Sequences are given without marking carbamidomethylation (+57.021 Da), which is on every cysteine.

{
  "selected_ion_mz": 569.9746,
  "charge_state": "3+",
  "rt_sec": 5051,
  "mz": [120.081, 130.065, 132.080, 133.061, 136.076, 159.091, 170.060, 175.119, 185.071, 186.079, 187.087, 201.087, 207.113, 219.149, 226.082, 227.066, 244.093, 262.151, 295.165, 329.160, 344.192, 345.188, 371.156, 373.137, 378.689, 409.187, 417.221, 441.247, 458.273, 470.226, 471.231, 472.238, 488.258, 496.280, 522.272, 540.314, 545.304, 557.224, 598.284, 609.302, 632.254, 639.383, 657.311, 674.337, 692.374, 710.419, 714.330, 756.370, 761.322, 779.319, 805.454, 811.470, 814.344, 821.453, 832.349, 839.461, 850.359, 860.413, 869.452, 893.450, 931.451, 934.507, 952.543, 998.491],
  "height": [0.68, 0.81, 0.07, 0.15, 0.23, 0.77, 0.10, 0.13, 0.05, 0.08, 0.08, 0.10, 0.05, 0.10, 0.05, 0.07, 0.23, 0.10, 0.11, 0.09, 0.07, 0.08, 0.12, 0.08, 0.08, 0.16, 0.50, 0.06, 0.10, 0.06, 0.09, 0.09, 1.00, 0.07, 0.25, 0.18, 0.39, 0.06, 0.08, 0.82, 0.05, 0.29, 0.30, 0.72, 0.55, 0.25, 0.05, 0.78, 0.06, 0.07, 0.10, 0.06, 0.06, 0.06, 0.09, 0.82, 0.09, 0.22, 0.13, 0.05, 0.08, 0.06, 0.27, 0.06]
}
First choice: KTNPVVAEIFSLM(ox)SR
Match confidence: high
Mods: oxidation on M13
Chemical formula: C75H126N20O23S
Calculated mass: 1706.9025 Da
Source protein: magnesium-protoporphyrin IX monomethyl ester (oxidative) cyclase (KIW84_032779, A0A9D4XUV2)
Residues: 154-168
Fragment ions: {"120.081": "imm F", "175.119": "y1", "262.151": "y2", "344.192": "b3", "345.188": "y3-CH4SO", "378.689": "y6^2", "409.187": "y3", "441.247": "b4", "458.273": "y4-CH4SO", "496.280": "int(PVVAE)", "522.272": "y4", "540.314": "b5", "545.304": "y5-CH4SO", "609.302": "y5", "639.383": "b6", "692.374": "y6-CH4SO", "710.419": "b7", "756.370": "y6", "805.454": "y7-CH4SO", "811.470": "a8", "821.453": "b8-H2O", "839.461": "b8", "869.452": "y7", "952.543": "b9", "998.491": "y8"}

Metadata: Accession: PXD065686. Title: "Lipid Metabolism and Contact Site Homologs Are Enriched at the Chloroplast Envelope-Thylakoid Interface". The sample was taken from Lathyrus oleraceus. Sample conditions: material: chloroplast membrane fraction; extract: sucrose gradient membrane fraction, in-gel tryptic digest. The protease here was trypsin. Source instrument: Orbitrap Eclipse.